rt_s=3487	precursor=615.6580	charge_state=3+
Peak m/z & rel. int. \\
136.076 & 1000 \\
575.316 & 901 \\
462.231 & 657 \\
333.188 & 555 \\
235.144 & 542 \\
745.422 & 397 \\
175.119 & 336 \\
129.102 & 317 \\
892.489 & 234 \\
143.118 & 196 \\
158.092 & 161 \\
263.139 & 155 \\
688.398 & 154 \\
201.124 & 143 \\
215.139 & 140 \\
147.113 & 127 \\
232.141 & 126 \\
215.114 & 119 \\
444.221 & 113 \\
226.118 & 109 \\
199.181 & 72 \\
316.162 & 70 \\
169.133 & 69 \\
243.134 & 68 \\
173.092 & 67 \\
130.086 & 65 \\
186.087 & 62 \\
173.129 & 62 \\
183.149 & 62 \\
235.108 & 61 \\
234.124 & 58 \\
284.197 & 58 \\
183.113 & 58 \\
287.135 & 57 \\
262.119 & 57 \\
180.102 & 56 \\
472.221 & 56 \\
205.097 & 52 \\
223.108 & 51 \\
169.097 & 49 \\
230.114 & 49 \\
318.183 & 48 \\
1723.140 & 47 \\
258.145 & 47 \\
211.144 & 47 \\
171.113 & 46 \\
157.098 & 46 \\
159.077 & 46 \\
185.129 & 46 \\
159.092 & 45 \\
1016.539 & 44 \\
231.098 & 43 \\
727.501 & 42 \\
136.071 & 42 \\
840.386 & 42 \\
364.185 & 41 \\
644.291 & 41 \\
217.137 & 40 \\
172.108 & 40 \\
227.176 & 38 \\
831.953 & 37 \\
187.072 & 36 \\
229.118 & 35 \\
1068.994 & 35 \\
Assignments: 175.119: y1, 232.141: y2, 333.188: y3, 462.231: y4, 575.316: y5, 688.398: y6, 745.422: y7, 892.489: y8, 263.139: b2, 364.185: b3, 840.386: b8, 158.092: y1-17, 215.114: y2-17, 316.162: y3-17, 444.221: y4-18, 223.108: y4-17^2, 235.144: a2, 143.118: internal-GL-28, 159.077: internal-TG, 171.113: internal-GL, 173.092: internal-TA, 173.129: internal-VT-28, 183.113: internal-VT-18, 186.087: internal-AN, 199.181: internal-LL-28, 201.124: internal-VT, 205.097: internal-FG, 215.139: internal-LE-28, 227.176: internal-LL, 231.098: internal-ET, 234.124: internal-NF-28, 235.108: internal-FS, 243.134: internal-LE, 258.145: internal-SGL, 262.119: internal-NF, 284.197: internal-GLL, 287.135: internal-TAN, 318.183: internal-GLF, 136.076: Y immonium
Ranking:
  YVTANFSGLFGLLETGR, confident, 99%
Theoretical neutral mass: 1843.9468 Da
Explained intensity: 82%
Bond coverage: 11 of 16
Measured neutral mass: 1843.952 Da
Order taken from the database: Y1-V2, A4-G8

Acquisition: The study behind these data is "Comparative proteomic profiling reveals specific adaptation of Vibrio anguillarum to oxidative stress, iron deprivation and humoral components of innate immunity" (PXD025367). The sample originates from Vibrio anguillarum. Proteins were subjected to digestion with trypsin. MS/MS on Q Exactive, fragmentation by HCD.